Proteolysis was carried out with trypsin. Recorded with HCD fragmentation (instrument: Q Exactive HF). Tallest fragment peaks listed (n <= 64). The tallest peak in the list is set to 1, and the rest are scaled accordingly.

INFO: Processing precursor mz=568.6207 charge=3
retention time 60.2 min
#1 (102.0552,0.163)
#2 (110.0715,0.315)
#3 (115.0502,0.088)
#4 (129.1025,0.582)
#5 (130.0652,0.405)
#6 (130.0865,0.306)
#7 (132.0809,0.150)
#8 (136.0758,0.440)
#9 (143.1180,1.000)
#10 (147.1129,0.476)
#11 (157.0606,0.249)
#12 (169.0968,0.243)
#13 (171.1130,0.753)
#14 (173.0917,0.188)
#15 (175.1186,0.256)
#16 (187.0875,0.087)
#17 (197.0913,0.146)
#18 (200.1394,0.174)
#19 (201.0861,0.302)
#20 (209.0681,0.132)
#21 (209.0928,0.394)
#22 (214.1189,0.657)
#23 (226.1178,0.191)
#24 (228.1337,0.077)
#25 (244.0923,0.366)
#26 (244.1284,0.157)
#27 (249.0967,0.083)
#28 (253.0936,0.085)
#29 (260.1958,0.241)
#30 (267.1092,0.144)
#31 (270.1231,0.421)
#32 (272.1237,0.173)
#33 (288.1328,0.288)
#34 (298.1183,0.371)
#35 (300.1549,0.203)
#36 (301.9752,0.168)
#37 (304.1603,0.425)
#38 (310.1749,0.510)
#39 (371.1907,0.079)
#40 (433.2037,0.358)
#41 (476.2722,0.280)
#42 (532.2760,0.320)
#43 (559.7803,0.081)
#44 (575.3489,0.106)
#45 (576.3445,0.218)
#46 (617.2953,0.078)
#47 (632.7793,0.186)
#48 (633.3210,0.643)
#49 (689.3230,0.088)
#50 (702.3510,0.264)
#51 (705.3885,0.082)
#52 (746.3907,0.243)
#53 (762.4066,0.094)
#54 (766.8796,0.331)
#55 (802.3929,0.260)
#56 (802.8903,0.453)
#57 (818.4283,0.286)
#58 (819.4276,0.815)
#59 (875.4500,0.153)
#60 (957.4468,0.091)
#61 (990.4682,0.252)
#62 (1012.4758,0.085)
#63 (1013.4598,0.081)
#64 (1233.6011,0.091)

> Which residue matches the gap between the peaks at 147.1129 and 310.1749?
A difference of 163.0620 is observed; it matches tyrosine (Y), residue mass 163.0633.

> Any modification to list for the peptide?
Nope.

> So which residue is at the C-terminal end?
Lysine, written K.

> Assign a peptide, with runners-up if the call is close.
VNLLDHSSHDYIYK
How sure: 0.95

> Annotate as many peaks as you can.
H immonium (110.0715), y1-H2O+ (129.1025), y1-NH3+ (130.0865), Y immonium (136.0758), y1+ (147.1129), b2-NH3+ (197.0913), b2+ (214.1189), y2+ (310.1749), y10++ (632.7793), y11++ (689.3230), y13++ (802.8903), y8+ (1012.4758)
Probably co-isolated: VAEAVDKDELTVEER (3+, m/z 568.29): b2+ (171.1130), y1+ (175.1186), b3+ (300.1549), y2+ (304.1603), b4+ (371.1907), y3+ (433.2037), y4+ (532.2760), y5+ (633.3210), y7+ (875.4500), b9+ (957.4468), y8+ (990.4682), y10+ (1233.6011)